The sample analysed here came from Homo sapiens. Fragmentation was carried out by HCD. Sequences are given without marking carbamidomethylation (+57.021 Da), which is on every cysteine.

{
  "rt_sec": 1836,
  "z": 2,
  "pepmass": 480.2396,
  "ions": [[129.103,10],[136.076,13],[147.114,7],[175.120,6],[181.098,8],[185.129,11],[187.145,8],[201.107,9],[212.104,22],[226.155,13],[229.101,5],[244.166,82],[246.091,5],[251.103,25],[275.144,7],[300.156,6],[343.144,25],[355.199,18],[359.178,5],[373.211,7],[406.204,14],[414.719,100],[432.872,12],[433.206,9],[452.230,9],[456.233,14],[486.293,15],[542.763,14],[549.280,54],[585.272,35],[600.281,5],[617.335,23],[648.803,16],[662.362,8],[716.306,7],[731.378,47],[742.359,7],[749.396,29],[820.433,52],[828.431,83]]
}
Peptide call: MPNMLEPK
Certainty: 0.99
Modifications: none
Intensity explained: 63%
Protein: Actin-binding LIM protein 1 (ABLIM1, O14639)
Residues: 707-714
Taxon: Homo sapiens
Precursor neutral mass: 958.465 Da
Residues the ladder does not order: none
Annotation:
| m/z | ion |
|---|---|
| 414.72 | y7(2+) |
| 828.43 | y7 |
| 244.17 | y2 |
| 731.38 | y6 |
| 585.27 | internal PNMLE |
| 343.14 | b3 |
| 617.34 | y5 |
| 212.10 | internal PN |
| 355.20 | y3-H2O |
| 486.29 | y4 |
| 406.20 | y7-NH3(2+) |
| 226.16 | y2-H2O |
| 129.10 | y1-H2O |
| 201.11 | a2 |
| 147.11 | y1 |
| 716.31 | b6 |
| 373.21 | y3 |
| 229.10 | b2 |
| 246.09 | internal NM |
| 359.18 | internal NML |